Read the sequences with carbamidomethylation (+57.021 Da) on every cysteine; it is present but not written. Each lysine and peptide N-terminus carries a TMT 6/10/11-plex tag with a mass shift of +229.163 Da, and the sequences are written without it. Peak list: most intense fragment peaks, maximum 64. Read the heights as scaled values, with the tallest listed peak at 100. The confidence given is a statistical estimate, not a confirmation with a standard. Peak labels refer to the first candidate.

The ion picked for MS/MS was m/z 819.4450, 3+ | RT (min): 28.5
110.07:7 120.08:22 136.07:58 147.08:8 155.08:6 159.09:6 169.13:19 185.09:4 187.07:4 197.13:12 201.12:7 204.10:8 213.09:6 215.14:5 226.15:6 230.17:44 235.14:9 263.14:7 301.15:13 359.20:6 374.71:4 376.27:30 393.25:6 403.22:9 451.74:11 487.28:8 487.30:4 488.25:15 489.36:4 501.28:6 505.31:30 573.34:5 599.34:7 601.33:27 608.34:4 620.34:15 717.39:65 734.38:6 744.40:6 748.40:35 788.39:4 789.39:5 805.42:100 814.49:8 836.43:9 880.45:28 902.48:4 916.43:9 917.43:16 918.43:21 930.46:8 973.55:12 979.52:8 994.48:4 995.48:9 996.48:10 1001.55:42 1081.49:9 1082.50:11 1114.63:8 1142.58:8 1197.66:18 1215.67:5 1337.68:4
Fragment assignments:
  376.27 y1
  505.31 y2
  620.34 y3
  717.39 y4
  359.20 y4++
  880.45 y5
  979.52 y6
  1142.58 y7
  488.25 b2
  601.33 b3
  748.40 b4
  805.42 b5
  902.48 b6
  1001.55 b7
  1114.63 b8
  1215.67 b9
  487.30 y2-H2O
  1197.66 b9-H2O
  573.34 a3
  973.55 a7
  155.08 int(GP)
  169.13 int(PV-CO)
  185.09 int(PD-CO)
  197.13 int(PV)
  201.12 int(TV)
  213.09 int(PD)
  215.14 int(LT)
  235.14 int(VY-CO)
  263.14 int(VY)
  120.08 imm. F
  136.07 imm. Y
  230.17 whole tag
Peptide: EEIFGPVLTVYVYPDEK (near certain)
Calculated monoisotopic mass: 2455.3292 Da; Intensity explained: 73%; Bonds covered: 15 of 16; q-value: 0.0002; Residues whose order the peaks leave open: E1-E2

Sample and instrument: Protein digestion was performed with trypsin. Fragmentation method: HCD.